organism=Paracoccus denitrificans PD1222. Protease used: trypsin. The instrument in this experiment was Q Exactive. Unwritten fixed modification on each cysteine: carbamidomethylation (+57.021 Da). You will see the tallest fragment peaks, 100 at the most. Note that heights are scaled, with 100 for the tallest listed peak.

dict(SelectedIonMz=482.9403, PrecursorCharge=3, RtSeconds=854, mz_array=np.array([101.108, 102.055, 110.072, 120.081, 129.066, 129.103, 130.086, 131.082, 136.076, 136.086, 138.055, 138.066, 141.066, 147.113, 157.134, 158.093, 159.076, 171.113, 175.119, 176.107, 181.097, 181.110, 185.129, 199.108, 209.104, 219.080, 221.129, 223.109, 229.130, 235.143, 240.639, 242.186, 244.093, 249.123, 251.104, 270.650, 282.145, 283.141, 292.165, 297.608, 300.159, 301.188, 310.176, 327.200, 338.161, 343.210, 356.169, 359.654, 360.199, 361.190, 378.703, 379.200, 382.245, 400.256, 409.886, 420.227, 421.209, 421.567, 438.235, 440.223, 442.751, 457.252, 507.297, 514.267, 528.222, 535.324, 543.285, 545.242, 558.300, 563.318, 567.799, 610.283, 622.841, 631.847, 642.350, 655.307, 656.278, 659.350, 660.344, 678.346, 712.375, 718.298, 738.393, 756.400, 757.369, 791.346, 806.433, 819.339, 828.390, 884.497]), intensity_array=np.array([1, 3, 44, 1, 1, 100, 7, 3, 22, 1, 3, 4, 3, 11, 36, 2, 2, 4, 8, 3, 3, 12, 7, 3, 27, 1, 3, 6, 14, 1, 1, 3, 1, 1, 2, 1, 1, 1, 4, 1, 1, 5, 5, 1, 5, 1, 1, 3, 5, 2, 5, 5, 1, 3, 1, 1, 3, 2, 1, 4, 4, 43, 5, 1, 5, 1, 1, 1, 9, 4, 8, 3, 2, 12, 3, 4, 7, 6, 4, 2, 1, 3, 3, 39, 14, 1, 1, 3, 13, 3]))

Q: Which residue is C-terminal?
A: R, arginine.

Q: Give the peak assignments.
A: y1 = 175.12 | y3 = 360.20 | y4 = 457.25 | y4 2+ = 229.13 | y5 = 558.30 | y6 = 659.35 | y7 = 756.40 | y7 2+ = 378.70 | y8 = 884.50 | y8 2+ = 442.75 | y10 2+ = 567.80 | y11 2+ = 631.85 | y11 3+ = 421.57 | b2 = 185.13 | b4 = 400.26 | b5 = 563.32 | y1-NH3 = 158.09 | y4-NH3 = 440.22 | y5-H2O 2+ = 270.65 | y7-H2O = 738.39 | y11-H2O 2+ = 622.84 | b4-H2O = 382.25 | a2 = 157.13 | a5 = 535.32 | internal PGQ = 283.14 | internal KSY-H2O = 361.19 | internal KSY = 379.20 | immonium K = 101.11 | immonium Y = 136.08

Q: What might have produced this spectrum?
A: ALKSYKPTTPGQR
Est. probability: 99%
Another precursor seems to contribute: HAFGDQYK [z=2] - y1 = 147.11 | b2 = 209.10 | y2 = 310.18 | b3 = 356.17 | y3 = 438.24 | b5 = 528.22 | y5 = 610.28 | b6 = 656.28 | b7 = 819.34 | y7 = 828.39